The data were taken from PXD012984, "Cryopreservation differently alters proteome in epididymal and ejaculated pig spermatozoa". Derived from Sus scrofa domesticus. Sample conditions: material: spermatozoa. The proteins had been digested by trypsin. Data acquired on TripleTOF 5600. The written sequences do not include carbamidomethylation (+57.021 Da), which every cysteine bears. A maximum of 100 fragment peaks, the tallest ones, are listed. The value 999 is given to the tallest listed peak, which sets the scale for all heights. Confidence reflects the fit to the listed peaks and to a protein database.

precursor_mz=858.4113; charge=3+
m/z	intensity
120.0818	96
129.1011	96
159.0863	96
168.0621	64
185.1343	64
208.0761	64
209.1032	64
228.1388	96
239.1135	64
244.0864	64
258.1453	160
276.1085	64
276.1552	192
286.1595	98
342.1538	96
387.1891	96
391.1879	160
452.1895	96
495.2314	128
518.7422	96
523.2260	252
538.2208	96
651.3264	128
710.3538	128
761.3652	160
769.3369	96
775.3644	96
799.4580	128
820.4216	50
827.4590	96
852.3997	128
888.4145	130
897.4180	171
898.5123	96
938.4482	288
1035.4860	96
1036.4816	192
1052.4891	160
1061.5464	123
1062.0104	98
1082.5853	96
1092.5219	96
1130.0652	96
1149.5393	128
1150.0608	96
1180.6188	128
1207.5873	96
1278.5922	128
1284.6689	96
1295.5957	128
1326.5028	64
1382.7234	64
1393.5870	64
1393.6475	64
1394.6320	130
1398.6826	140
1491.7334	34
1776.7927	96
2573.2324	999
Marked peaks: {"y8+": 938.4482, "b5+": 523.2260, "y2+": 276.1552, "b9+": 1036.4816, "b16++": 897.4180, "y2-H2O+": 258.1453, "y3+": 391.1879, "b13++": 761.3652, "y9+": 1052.4891, "b16-H2O++": 888.4145, "prec-H2O+++": 852.3997, "b20++": 1149.5393, "a5+": 495.2314, "y5+": 651.3264, "b11+": 1278.5922, "y11+": 1295.5957, "imm. F": 120.0818, "y1-H2O+": 129.1011, "b4+": 452.1895, "b9++": 518.7422, "b18++": 1035.4860, "y19++": 1130.0652, "b16-NH3+": 1776.7927, "int(HA)": 209.1032, "b12+": 1393.6475}
First choice: DAQHALERDLEDKNSAEFIDEK (99%)
Error: +3.1 ppm; Bond coverage: 13 of 21; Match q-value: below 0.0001; Residues the ladder does not order: D1-Q3, L6-D9, L10-E11, S15-A16, E21-K22